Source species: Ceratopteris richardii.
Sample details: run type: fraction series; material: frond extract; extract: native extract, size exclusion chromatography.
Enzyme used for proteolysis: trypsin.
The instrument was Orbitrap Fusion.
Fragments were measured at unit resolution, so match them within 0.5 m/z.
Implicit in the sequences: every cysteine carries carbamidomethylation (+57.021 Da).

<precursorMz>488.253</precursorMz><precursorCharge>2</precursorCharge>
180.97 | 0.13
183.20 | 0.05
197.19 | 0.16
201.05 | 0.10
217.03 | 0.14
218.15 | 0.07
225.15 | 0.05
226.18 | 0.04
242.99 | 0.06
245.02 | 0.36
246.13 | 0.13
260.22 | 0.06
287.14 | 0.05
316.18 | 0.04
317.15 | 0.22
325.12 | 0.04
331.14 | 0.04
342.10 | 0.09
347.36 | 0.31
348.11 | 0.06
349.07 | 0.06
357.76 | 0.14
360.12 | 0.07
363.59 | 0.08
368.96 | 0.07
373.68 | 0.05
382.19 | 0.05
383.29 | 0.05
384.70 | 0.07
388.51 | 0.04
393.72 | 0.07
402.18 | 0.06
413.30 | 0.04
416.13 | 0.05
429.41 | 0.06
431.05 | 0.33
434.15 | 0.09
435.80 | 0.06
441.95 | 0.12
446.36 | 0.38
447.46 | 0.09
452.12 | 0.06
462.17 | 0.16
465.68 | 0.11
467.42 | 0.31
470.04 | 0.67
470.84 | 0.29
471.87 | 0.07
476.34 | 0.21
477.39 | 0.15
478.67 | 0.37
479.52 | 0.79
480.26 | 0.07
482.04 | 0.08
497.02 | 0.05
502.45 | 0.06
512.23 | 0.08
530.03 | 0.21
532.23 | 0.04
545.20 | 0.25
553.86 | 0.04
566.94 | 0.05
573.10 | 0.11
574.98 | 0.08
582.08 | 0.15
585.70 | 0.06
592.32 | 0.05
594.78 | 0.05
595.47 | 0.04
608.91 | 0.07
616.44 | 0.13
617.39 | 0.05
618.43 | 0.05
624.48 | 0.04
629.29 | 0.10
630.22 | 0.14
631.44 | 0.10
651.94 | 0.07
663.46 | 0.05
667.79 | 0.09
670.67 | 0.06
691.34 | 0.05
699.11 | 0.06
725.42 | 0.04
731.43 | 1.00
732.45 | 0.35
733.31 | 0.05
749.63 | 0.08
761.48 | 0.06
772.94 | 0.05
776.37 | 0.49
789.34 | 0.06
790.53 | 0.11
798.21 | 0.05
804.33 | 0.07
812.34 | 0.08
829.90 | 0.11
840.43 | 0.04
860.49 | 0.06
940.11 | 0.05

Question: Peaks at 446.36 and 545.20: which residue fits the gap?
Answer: Gap 98.84: valine (V), residue mass 99.07.

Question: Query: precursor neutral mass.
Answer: A neutral mass of 974.491 Da follows from (m/z − 1.00728) × 2.

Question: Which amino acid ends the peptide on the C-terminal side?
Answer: K, that is, lysine.

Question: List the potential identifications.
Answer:
- DEDAVVSIK (prob. 99%)

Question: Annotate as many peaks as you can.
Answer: y2 (260.22), y3 (347.36), y4 (446.36), y5 (545.20), y6 (616.44), y7 (731.43), y8 (860.49), b2 (245.02), b3 (360.12), b4 (431.05), b5 (530.03), b6 (629.29), b3-H2O (342.10), b5-H2O (512.23), a2 (217.03), precursor-H2O^2 (479.52), y4 isotope (447.46), y6 isotope (617.39), y7 isotope (732.45)

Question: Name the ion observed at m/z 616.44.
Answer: You are looking at y6 at m/z 616.44, which corresponds to the last 6 residues (AVVSIK), charge 1+.